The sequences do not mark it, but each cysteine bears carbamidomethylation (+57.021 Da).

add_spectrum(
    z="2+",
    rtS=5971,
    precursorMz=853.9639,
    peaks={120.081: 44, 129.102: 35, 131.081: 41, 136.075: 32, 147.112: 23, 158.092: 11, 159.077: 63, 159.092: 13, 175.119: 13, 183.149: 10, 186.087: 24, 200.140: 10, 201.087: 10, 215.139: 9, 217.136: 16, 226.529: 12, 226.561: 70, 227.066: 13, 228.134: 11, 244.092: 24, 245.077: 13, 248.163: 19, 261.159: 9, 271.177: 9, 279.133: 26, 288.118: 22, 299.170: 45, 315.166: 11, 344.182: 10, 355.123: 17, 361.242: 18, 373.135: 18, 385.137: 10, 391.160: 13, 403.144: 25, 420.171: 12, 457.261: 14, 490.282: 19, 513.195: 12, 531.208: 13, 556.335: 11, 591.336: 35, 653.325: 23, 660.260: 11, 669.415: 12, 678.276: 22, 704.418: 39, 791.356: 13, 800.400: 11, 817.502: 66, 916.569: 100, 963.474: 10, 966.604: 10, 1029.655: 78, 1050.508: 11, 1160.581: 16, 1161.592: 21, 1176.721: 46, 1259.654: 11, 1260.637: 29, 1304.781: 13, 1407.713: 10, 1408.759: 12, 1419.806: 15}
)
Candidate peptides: {"SAEDQFIVLLTEITK": "high"}
Modified residues: none
Precursor error: -0.3 ppm
Explained intensity: 64%
Bond coverage: 13 of 14
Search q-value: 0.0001
Source protein: Diguanylate cyclase (GGDEF) domain-containing protein (Ferpe_0074, H9U9P3)
Protein positions: 142-156
Organism: Fervidobacterium pennivorans
Stretches of unproven order: S1-A2
Ion assignments: 147.112 = y1; 248.163 = y2; 361.242 = y3; 490.282 = y4; 591.336 = y5; 704.418 = y6; 817.502 = y7; 916.569 = y8; 1029.655 = y9; 1176.721 = y10; 1304.781 = y11; 1419.806 = y12; 159.077 = b2; 288.118 = b3; 403.144 = b4; 531.208 = b5; 678.276 = b6; 791.356 = b7; 129.102 = y1-H2O; 385.137 = b4-H2O; 513.195 = b5-H2O; 660.260 = b6-H2O; 131.081 = a2; 201.087 = int. AE; 215.139 = int. LT; 227.066 = int. ED-H2O; 244.092 = int. DQ; 245.077 = int. ED; 261.159 = int. FI; 344.182 = int. LTE; 355.123 = int. EDQ-H2O; 373.135 = int. EDQ; 391.160 = int. DQF; 457.261 = int. LLTE; 120.081 = immonium F

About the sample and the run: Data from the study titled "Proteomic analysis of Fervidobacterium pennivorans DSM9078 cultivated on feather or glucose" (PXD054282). Taxon: Fervidobacterium pennivorans DSM 9078. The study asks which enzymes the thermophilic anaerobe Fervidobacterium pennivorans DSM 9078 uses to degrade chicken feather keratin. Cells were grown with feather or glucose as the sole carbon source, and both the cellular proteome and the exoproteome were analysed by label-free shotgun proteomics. Sample conditions: strain: DSM 9078; genome: CP003260. Proteolysis was carried out with trypsin. Run on Orbitrap Exploris 480.